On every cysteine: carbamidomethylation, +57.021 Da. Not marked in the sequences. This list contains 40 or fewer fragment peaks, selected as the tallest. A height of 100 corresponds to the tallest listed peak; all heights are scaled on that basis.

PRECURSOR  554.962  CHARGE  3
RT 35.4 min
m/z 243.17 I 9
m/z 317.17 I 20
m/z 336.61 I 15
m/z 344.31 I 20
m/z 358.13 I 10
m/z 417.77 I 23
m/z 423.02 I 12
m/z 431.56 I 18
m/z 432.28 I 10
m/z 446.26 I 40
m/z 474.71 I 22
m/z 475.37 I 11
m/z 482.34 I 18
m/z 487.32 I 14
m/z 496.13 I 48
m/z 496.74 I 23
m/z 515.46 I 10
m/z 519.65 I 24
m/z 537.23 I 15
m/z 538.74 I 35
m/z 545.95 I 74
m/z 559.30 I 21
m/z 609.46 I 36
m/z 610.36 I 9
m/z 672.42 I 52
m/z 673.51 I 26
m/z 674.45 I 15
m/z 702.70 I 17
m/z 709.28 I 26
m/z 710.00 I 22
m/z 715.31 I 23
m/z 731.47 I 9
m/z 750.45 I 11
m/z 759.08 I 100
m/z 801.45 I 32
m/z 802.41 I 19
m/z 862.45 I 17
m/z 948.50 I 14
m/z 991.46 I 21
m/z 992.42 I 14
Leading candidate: SNDREIFEILEAVK (99%)
Explained intensity: 61%
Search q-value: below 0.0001
Residues whose order the peaks leave open: S1-N2, D3-I6
Assigned peaks: 317.17 y3 | 446.26 y4 | 559.30 y5 | 672.42 y6 | 801.45 y7 | 948.50 y8 | 474.71 y8++ | 731.47 y12++ | 715.31 b6 | 358.13 b6++ | 862.45 b7 | 431.56 b7++ | 991.46 b8 | 496.13 b8++ | 609.46 b10++ | 709.28 b12++ | 759.08 b13++ | 487.32 b8-H2O++ | 673.51 y6 13C | 802.41 y7 13C | 992.42 b8 13C

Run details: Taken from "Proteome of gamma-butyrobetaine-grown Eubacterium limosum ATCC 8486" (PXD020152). Sample from Eubacterium limosum. Proteins were digested with trypsin. Acquisition was done on Orbitrap Fusion. Expect fragment mass errors of up to 0.5 m/z.